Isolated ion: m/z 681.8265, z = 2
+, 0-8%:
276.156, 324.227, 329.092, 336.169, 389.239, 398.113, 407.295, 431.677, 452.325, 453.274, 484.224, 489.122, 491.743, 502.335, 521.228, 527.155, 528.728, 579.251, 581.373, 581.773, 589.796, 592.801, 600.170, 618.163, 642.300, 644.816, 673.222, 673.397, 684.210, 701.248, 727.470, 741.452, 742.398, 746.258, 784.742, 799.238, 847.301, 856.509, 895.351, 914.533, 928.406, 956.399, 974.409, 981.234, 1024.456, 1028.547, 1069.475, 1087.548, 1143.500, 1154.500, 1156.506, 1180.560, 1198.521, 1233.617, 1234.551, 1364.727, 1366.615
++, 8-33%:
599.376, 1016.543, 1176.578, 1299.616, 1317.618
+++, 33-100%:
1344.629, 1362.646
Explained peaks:
precursor 1362.646
y(5) 599.376
y(9) 1176.578
y(8) 1016.543
b(9)-H2O 1198.521
y(5)-H2O 581.373
y(6) 727.470
b(8)-H2O 1069.475
y(2) 276.156
b(4)-H2O 618.163
int PLLE 453.274
int KPLL 452.325
b(2)-H2O 329.092
y(3) 389.239
y(7) 856.509
b(7) 974.409
b(3)-H2O 489.122
b(5)-H2O 746.258
int PLL 324.227
b(7)-H2O 956.399
Possible sequences: {"E[Carbamidomethyl]C[Carbamidomethyl]C[Carbamidomethyl]EKPLLEK": "60%", "[Carbamidomethyl]-EC[Carbamidomethyl]C[Carbamidomethyl]EKPLLEK": "30%"}
The fragments leave the site open.
Protein match: Albumin (ALB, P02768)
Taxon: Homo sapiens

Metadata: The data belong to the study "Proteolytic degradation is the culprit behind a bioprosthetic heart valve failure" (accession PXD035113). In terms of species, the sample is from Homo sapiens. The protease here was trypsin. Run on maXis.